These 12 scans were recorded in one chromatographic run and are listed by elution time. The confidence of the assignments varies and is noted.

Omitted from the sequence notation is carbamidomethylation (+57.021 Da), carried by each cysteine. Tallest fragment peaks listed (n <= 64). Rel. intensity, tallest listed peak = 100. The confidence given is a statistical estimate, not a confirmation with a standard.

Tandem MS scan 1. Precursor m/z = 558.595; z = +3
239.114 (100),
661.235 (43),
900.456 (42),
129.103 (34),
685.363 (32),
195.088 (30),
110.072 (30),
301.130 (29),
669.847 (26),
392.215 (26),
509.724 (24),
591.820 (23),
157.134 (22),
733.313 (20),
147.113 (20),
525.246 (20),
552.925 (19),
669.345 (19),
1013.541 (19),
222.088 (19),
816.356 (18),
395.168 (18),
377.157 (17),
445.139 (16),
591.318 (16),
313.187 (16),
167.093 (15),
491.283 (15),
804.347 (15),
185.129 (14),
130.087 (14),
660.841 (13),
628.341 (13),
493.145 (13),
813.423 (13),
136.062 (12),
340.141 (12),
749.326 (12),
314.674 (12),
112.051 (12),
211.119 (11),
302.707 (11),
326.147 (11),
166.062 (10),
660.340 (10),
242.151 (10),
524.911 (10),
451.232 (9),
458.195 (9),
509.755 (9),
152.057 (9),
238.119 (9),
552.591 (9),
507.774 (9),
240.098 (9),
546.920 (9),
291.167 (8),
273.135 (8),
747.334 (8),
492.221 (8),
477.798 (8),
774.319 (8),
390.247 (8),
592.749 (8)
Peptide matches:
* THSS[Phospho]PALSQGHVTGSK [confident, 98%]
Elemental formula: C66H109N22O27P
Precursor neutral mass: 1672.763 Da
Fragment annotation:
y1: 147.113
y3: 291.167
y4: 392.215
y5: 491.283
y6: 628.341
y6^2: 314.674
y7: 685.363
y8: 813.423
y9: 900.456
y10: 1013.541
y12^2: 591.318
y15^3: 524.911
b2: 239.114
b3: 326.147
b4: 493.145
b6: 661.235
b7: 774.319
y1-18: 129.103
y1-17: 130.087
y14-98^2: 669.345
b4-98: 395.168
b5-98: 492.221
a2: 211.119
precursor-18^3: 552.591
internal-AL-28: 157.134
internal-GH-28: 167.093
internal-AL: 185.129
internal-GH: 195.088
imm H: 110.072
y12^2 13C: 591.820
y14-98^2 13C: 669.847

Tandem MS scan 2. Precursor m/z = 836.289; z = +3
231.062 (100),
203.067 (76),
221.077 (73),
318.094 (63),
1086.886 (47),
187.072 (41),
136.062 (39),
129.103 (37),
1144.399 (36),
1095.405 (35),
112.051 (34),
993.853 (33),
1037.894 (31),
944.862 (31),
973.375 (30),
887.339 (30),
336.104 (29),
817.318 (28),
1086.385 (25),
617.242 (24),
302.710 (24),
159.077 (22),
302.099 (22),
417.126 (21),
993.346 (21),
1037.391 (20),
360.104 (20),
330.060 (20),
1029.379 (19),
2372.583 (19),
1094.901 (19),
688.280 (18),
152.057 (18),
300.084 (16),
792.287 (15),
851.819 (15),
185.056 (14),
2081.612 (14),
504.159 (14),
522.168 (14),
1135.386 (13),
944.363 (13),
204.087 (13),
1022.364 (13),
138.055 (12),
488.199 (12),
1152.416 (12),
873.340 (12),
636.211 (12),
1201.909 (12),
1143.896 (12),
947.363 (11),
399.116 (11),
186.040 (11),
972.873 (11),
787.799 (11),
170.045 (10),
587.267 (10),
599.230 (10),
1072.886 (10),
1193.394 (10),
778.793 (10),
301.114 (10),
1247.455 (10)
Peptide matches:
* DDEKEAEEGEDDRDS[Phospho]ANGEDDS [confident, 99%]
Elemental formula: C90H136N27O55P
Precursor neutral mass: 2505.845 Da
Fragment annotation:
y2: 221.077
y3: 336.104
y5: 522.168
y6: 636.211
b2: 231.062
b3: 360.104
b4: 488.199
b5: 617.242
b6: 688.280
b7: 817.318
b11: 1247.455
b17^2: 993.346
b19^2: 1086.385
b20^2: 1143.896
y3-18: 318.094
y5-18: 504.159
b5-18: 599.230
b15-98^2: 851.819
b16-98^2: 887.339
b17-98^2: 944.363
b18-98^2: 972.873
b19-98^2: 1037.391
b20-98^2: 1094.901
b20-17^2: 1135.386
b21-98^2: 1152.416
a2: 203.067
internal-EG-28: 159.077
internal-EG: 187.072
internal-NGE: 301.114
internal-GED: 302.099
internal-GEDD: 417.126
b17^2 13C: 993.853
b19-98^2 13C: 1037.894
b19^2 13C: 1086.886
b20-98^2 13C: 1095.405

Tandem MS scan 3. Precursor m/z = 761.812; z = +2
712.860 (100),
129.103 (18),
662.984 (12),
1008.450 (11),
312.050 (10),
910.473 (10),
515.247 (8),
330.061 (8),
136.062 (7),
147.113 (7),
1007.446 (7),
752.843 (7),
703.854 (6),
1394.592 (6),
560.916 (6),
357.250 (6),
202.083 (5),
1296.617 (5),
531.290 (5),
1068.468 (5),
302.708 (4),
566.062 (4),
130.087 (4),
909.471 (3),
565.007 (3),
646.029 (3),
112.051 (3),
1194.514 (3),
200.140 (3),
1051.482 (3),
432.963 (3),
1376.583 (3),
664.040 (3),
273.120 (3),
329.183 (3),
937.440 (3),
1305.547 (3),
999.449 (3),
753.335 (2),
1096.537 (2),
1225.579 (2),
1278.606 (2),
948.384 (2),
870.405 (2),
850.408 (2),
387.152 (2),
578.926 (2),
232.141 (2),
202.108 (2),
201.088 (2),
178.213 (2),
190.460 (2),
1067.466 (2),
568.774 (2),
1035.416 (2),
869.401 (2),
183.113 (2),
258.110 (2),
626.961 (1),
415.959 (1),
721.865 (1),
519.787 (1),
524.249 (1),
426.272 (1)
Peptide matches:
* SNATNSSYS[Phospho]PTTGR [likely, 65%]
* SNATNSS[Phospho]YSPTTGR [unlikely, 25%]
Precursor neutral mass: 1521.609 Da
Fragment annotation (best match):
y2: 232.141
y5: 531.290
y8: 948.384
y9: 1035.416
b2: 202.083
b3: 273.120
y8-98: 850.408
y9-98: 937.440
y10-98: 1051.482

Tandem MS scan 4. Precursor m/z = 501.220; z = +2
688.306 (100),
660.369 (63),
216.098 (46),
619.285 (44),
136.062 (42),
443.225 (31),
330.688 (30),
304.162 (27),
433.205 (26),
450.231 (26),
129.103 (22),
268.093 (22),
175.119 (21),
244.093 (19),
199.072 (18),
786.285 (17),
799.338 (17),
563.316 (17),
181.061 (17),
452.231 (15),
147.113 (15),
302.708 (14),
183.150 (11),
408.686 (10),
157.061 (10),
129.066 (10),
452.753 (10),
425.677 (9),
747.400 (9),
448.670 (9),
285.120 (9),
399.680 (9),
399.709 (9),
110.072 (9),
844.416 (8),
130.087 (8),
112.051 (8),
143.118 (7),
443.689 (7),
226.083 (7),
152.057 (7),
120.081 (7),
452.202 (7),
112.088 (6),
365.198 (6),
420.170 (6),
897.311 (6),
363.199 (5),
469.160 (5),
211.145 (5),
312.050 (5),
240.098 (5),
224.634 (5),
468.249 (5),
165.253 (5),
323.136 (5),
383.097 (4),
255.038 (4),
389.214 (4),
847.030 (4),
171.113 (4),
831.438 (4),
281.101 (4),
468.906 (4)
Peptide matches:
* SS[Phospho]SPLSSTR [possible, 55%]
* S[Phospho]SSPLSSTR [possible, 40%]
* SSS[Phospho]PLSSTR [unlikely, 5%]
Precursor neutral mass: 1000.425 Da
Fragment annotation (best match):
y1: 175.119
y3: 363.199
y4: 450.231
y5: 563.316
y6: 660.369
y6^2: 330.688
y7: 747.400
b2: 255.038
y4-17: 433.205
y7-18^2: 365.198
b2-98: 157.061
b3-98: 244.093
precursor-98^2: 452.231
imm R-17: 112.088

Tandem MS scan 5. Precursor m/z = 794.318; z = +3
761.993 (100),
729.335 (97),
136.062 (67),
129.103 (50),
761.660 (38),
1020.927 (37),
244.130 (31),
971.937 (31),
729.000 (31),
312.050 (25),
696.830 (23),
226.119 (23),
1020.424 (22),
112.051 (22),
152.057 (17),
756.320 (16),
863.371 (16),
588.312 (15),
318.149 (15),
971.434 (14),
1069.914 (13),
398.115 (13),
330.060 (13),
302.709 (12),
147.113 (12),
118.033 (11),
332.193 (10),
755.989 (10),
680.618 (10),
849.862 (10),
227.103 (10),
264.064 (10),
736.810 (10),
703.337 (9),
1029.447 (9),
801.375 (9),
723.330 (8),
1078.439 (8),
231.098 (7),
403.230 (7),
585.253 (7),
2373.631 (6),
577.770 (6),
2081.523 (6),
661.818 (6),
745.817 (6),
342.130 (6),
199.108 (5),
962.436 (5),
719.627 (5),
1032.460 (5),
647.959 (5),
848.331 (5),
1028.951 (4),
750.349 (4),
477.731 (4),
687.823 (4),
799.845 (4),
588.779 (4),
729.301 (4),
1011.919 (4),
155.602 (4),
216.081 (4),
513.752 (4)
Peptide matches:
* KDPEDTAS[Phospho]KAES[Phospho]VCDGQAGQK [likely, 65%]
* KDPEDT[Phospho]ASKAES[Phospho]VCDGQAGQK [unlikely, 35%]
Precursor neutral mass: 2379.932 Da
Fragment annotation (best match):
y1: 147.113
y3: 332.193
y4: 403.230
y6: 588.312
y7: 703.337
y8: 863.371
y9: 962.436
y15^2: 848.331
b2: 244.130
b5: 585.253
y1-18: 129.103
y16-98^2: 849.862
y19-98^2: 1020.424
b2-18: 226.119
b2-17: 227.103
b9-98^2: 477.731
b11-98^2: 577.770
precursor-98^3: 761.660
internal-DPE: 342.130
precursor-98^3 13C: 761.993
y19-98^2 13C: 1020.927

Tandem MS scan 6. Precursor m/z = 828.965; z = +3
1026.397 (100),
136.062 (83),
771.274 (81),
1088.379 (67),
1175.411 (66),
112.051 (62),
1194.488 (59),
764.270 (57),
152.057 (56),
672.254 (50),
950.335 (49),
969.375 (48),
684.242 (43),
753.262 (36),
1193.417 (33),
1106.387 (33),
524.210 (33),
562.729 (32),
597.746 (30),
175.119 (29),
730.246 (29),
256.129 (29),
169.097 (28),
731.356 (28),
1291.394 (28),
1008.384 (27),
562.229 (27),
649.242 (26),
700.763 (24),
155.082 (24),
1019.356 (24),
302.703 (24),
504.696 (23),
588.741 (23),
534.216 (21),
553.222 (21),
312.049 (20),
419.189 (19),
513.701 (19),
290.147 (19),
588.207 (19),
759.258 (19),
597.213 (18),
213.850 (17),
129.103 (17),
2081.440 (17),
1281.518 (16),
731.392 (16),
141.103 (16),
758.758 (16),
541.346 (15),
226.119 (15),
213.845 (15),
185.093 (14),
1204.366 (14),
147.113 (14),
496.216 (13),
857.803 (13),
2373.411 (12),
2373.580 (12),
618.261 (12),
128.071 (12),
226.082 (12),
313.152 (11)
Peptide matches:
* DGDHVCSPTGPASSS[Phospho]GEDDDEDR [probable, 95%]
Elemental formula: C91H138N29O49PS
Precursor neutral mass: 2483.873 Da
Fragment annotation:
y1: 175.119
y2: 290.147
y3: 419.189
y4: 534.216
y5: 649.242
y6: 764.270
y8: 950.335
y10: 1204.366
y11: 1291.394
y13^2: 730.246
y14^2: 758.758
y16^2: 857.803
b5: 524.210
b6: 684.242
b7: 771.274
b9: 969.375
b10: 1026.397
b10^2: 513.701
b11^2: 562.229
b12: 1194.488
b12^2: 597.746
b13: 1281.518
y9-98: 1019.356
y10-98: 1106.387
y11-98: 1193.417
y11-98^2: 597.213
b7-18: 753.262
b10-18: 1008.384
b10-18^2: 504.696
b11-18^2: 553.222
b12-18^2: 588.741
a5: 496.216
internal-PA-28: 141.103
internal-GP: 155.082
internal-PA: 169.097
internal-SP: 185.093
internal-GPA: 226.119
internal-PTG: 256.129
internal-GPAS: 313.152
b11^2 13C: 562.729
y14^2 13C: 759.258

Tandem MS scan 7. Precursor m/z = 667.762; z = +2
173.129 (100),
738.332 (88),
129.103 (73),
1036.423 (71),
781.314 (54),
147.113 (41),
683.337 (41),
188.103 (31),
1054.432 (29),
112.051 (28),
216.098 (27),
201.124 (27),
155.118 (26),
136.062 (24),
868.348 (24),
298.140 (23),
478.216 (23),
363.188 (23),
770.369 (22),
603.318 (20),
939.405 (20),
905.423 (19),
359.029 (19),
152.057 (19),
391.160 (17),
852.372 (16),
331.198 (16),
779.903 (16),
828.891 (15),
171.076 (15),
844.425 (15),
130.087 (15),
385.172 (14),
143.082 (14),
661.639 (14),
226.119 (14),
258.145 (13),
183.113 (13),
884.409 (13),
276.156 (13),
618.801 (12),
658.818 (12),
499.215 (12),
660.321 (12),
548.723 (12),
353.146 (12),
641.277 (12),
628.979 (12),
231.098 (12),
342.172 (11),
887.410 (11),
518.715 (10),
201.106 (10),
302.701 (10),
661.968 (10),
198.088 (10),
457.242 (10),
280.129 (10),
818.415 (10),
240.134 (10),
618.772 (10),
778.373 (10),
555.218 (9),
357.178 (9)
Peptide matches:
* S[Phospho]IDSNPYDTDK [probable, 95%]
Elemental formula: C52H80N13O26P
Precursor neutral mass: 1333.509 Da
Fragment annotation:
y1: 147.113
y3: 363.188
y4: 478.216
y5: 641.277
y6: 738.332
y7: 852.372
y8: 939.405
y9: 1054.432
y1-18: 129.103
y1-17: 130.087
y9-18: 1036.423
y9-18^2: 518.715
b2-98: 183.113
b3-98: 298.140
b4-98: 385.172
b5-98: 499.215
precursor-98^2: 618.772

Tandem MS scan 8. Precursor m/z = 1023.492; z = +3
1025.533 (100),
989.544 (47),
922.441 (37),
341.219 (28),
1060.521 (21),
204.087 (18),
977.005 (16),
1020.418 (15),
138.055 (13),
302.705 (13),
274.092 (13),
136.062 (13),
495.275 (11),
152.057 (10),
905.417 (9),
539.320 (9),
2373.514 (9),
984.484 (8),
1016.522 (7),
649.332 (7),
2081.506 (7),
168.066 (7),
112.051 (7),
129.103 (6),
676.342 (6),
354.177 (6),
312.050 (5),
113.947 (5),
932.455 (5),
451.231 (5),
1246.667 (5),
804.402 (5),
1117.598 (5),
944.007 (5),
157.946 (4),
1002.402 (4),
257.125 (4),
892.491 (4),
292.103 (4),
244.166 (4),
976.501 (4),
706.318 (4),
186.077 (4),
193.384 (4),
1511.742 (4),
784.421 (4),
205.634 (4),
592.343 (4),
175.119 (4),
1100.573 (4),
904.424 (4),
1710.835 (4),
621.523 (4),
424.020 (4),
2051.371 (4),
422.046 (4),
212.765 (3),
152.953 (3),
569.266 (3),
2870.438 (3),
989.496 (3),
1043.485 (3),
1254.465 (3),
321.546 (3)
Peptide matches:
* GSGVAQS[Phospho]PQQPPPQQQQQQPPQQPTPPK [likely, 80%]
* GS[Phospho]GVAQSPQQPPPQQQQQQPPQQPTPPK [unlikely, 10%]
Precursor neutral mass: 3067.454 Da
Fragment annotation (best match):
y2: 244.166
y3: 341.219
y5: 539.320
y8: 892.491
y9: 989.544
y9^2: 495.275
y10: 1117.598
y17^2: 976.501
b10: 1020.418
y1-18: 129.103
y10-17: 1100.573
y18-17^2: 1016.522
b5-18: 354.177
b7-98: 569.266
b10-98: 922.441
b10-18: 1002.402
internal-PQQP: 451.231
internal-PPQQPT: 649.332
internal-PPPQQQ: 676.342

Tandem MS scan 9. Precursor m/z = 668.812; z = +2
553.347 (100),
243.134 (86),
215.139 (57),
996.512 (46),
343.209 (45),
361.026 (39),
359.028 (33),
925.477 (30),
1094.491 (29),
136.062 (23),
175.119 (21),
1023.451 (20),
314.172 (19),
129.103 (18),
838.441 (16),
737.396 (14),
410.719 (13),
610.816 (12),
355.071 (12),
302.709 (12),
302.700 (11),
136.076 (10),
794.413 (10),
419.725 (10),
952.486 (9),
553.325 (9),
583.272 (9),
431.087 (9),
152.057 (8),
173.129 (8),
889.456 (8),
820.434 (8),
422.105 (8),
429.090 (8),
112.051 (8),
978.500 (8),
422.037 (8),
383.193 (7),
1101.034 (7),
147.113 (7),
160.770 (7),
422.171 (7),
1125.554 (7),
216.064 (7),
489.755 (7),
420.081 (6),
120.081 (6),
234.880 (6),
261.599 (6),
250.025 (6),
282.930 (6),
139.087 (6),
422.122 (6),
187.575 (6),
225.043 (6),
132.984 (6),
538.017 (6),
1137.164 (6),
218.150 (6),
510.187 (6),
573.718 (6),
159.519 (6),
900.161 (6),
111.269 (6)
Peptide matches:
* LEASTS[Phospho]DPLPAR [confident, 98%]
Elemental formula: C53H90N15O23P
Precursor neutral mass: 1335.609 Da
Fragment annotation:
y1: 175.119
y3: 343.209
y5: 553.347
y9: 1023.451
y10: 1094.491
b2: 243.134
b3: 314.172
y7-98: 737.396
y8-98: 838.441
y8-98^2: 419.725
y9-98: 925.477
y10-98: 996.512
y11-98: 1125.554
b4-18: 383.193
a2: 215.139

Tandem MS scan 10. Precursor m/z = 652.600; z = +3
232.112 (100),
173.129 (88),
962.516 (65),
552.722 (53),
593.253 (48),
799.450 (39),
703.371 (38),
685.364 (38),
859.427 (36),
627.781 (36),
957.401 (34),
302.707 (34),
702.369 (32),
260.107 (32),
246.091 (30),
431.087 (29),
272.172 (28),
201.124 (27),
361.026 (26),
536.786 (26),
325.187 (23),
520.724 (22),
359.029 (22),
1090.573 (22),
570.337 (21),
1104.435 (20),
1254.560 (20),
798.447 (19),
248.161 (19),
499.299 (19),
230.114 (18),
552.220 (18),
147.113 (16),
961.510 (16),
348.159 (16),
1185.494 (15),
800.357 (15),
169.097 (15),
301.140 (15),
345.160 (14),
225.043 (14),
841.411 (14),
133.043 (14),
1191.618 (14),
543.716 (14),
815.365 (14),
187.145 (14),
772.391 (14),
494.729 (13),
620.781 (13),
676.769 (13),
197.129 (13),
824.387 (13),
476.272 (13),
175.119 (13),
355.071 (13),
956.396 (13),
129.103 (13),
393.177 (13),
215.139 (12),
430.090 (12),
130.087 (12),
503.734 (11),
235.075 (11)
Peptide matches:
* CVMNVPS[Phospho]LCGTDHTER [likely, 75%]
* CVMNVPSLCGT[Phospho]DHTER [unlikely, 10%]
Precursor neutral mass: 1954.778 Da
Fragment annotation (best match):
y1: 175.119
y7: 815.365
y11^2: 676.769
b2: 260.107
y8-18: 957.401
y11-98: 1254.560
y11-98^2: 627.781
a1: 133.043
a2: 232.112
Looks chimeric with: ITQYLDAGGIPR (2+), giving b2 215.139, y2 272.172, y5 499.299, y6 570.337, y7 685.364, y8 798.447, y9 961.510

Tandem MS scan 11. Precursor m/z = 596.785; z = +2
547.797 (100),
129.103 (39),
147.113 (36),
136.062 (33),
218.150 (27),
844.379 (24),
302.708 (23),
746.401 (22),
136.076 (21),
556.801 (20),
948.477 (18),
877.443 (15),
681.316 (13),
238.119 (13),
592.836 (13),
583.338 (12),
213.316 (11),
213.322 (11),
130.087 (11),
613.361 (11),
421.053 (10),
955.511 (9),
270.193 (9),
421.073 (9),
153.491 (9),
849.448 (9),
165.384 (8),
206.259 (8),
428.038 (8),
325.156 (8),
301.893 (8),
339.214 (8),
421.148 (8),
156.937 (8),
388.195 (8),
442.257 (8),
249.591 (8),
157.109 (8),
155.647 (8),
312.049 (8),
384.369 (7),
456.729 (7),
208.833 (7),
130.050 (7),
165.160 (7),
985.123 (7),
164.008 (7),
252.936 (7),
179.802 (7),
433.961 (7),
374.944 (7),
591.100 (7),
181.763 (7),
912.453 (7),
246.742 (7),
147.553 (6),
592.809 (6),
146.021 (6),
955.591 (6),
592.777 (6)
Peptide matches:
* RIS[Phospho]MLYMAK [confident, 99%]
Elemental formula: C49H86N13O15PS2
Precursor neutral mass: 1191.555 Da
Fragment annotation:
y1: 147.113
y2: 218.150
b2: 270.193
b5: 681.316
b6: 844.379
y1-18: 129.103
y1-17: 130.087
b3-98: 339.214
b5-98: 583.338
b6-98: 746.401
b7-98: 877.443
b8-98: 948.477
precursor-98^2: 547.797
imm Y: 136.076

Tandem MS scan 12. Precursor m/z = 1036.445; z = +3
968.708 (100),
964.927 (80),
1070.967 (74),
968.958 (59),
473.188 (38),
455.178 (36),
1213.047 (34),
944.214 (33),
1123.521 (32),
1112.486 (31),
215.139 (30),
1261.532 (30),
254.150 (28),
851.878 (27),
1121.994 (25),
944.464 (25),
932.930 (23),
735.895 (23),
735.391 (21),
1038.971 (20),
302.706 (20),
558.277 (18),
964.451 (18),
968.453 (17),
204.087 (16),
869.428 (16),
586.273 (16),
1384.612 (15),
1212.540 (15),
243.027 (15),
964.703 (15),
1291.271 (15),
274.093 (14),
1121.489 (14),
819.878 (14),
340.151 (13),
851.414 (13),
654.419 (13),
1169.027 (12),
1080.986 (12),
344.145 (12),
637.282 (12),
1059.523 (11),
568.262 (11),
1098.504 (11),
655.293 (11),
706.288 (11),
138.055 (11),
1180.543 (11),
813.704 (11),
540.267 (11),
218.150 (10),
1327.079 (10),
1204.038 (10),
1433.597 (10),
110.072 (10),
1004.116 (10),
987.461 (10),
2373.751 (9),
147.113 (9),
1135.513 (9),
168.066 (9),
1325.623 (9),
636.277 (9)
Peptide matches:
* ELDDISLT[Phospho]PDPEPTHEDPNYLM[Oxidation]ANER [probable, 90%]
Elemental formula: C128H196N33O53PS
Precursor neutral mass: 3106.313 Da
Fragment annotation:
y5: 636.277
y9: 1123.521
y14^2: 851.878
y16^2: 964.927
y18^2: 1070.967
y21^2: 1261.532
b4: 473.188
b5: 586.273
y9-64: 1059.523
y14-64^2: 819.878
y16-64^2: 932.930
y18-64^2: 1038.971
y19-98^2: 1112.486
y20-98^2: 1169.027
y21-98^2: 1212.540
b3-18: 340.151
b4-18: 455.178
b5-18: 568.262
b6-18: 655.293
b8-98: 869.428
a2: 215.139
a5: 558.277
internal-LDD: 344.145
internal-PDPEPT: 637.282
imm H: 110.072
y21-98^2 13C: 1213.047

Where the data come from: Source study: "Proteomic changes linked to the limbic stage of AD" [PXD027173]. This one is from Homo sapiens. The peptides result from digestion with trypsin. Instrument used: Q Exactive HF. Fragmentation used: HCD.